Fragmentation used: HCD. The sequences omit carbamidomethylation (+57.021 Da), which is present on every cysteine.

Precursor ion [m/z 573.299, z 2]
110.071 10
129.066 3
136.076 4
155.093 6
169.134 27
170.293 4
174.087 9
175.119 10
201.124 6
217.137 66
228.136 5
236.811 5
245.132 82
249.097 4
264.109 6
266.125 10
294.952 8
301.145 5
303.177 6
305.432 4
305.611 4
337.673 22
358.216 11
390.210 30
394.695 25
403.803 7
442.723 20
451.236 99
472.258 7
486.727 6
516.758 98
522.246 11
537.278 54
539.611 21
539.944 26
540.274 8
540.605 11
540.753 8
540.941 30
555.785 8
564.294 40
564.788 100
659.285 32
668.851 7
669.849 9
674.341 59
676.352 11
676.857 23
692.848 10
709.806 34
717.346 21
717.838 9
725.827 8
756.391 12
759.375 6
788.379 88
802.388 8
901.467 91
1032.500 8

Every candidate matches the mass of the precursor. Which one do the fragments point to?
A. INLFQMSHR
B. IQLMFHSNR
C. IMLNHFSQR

Answer: C
b and y ions that find a matching peak: 4 for A, 3 for B and 16 for C.

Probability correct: 99%
Fragment matches: y1+ = 175.12 | y2+ = 303.18 | y3+ = 390.21 | y4+ = 537.28 | y5+ = 674.34 | y5++ = 337.67 | y6+ = 788.38 | y6++ = 394.70 | y7+ = 901.47 | y7++ = 451.24 | y8+ = 1032.50 | y8++ = 516.76 | b2+ = 245.13 | b3+ = 358.22 | b4+ = 472.26 | b6+ = 756.39 | y7-NH3++ = 442.72 | a2+ = 217.14 | precursor-H2O++ = 564.29 | precursor-NH3++ = 564.79 | internal LN = 228.14 | immonium H = 110.07